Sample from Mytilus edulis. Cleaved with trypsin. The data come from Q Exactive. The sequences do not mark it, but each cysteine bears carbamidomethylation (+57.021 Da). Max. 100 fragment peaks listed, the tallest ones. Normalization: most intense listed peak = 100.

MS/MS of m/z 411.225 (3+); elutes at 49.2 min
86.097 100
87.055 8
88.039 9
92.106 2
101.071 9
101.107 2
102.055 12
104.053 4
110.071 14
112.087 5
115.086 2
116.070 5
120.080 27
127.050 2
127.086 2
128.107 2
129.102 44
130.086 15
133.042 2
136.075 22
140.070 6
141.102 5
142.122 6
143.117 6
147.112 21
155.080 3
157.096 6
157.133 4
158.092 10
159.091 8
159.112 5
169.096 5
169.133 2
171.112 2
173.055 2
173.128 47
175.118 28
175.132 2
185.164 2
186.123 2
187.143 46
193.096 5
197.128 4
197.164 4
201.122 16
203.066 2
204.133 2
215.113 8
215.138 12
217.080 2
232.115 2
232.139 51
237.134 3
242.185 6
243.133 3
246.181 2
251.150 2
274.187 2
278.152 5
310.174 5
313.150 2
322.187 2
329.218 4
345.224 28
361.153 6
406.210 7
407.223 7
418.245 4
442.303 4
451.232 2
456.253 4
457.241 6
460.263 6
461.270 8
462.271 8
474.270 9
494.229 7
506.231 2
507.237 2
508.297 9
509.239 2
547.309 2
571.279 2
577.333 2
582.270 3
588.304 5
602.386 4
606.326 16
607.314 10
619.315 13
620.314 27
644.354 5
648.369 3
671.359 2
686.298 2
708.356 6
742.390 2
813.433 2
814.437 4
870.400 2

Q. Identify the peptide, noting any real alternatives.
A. KLSLSDNEIGR
Est. probability: 99%

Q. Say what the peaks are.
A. 86.097 -> Imm-L/I, 87.055 -> Imm-N, 88.039 -> Imm-D, 101.107 -> a1+, 102.055 -> Imm-E, 112.087 -> Imm-R-NH3, 158.092 -> y1-NH3+, 175.118 -> y1+, 215.113 -> y2-NH3+, 232.139 -> y2+, 242.185 -> b2+, 329.218 -> b3+, 345.224 -> y3+, 442.303 -> b4+, 456.253 -> y4-H2O+, 457.241 -> y4-NH3+, 474.270 -> y4+, 571.279 -> y5-NH3+, 588.304 -> y5+, 644.354 -> b6+

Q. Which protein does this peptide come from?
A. SCRIB (MEDL_7236, A0A8S3QBG6), residues 64 to 74.

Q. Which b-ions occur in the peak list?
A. b2, b3, b4 and b6.

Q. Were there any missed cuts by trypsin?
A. 1 skipped, after K1.

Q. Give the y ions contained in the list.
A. y1, y2, y3, y4 and y5.